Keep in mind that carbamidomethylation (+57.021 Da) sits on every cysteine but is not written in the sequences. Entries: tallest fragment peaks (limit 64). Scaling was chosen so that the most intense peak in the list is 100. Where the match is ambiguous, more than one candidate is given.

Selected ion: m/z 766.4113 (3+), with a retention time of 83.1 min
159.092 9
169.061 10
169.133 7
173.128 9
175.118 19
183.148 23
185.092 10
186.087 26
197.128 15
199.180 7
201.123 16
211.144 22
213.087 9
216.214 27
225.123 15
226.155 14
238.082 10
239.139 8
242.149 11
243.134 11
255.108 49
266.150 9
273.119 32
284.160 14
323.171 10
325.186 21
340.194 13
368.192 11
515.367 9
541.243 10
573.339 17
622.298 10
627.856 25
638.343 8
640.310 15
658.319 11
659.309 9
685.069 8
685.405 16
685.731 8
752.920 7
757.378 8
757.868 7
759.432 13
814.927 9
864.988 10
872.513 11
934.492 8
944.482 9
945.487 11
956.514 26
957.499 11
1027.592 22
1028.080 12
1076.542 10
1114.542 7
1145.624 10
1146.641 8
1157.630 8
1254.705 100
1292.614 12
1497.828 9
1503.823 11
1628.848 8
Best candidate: GQSLPSVMGSVPEGVLEDIKVR [99%]
Mods: none
Elemental formula: C99H169N27O33S
Explained intensity: 42%
Protein match: Actin-related protein 10 (Actr10, Q9QZB7)
Taxon: Mus musculus
Observed mass: 2296.212 Da
Assignments: b(2)-NH3 (169.06), y(1) (175.12), b(2) (186.09), b(3)-H2O (255.11), PSV-H2O internal (266.15), b(3) (273.12), PSV internal (284.16), b(4)-H2O (368.19), y(4) (515.37), y(11)++ (627.86), y(6) (759.43), y(15)++ (814.93), y(7) (872.51), y(18)++ (956.51), y(10) (1157.63), y(11) (1254.71), y(14) (1497.83), y(15) (1628.85)

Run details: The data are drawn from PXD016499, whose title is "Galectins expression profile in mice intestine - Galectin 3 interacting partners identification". The origin of the sample is Mus musculus. Cleavage enzyme: trypsin. The spectra were recorded with HCD fragmentation.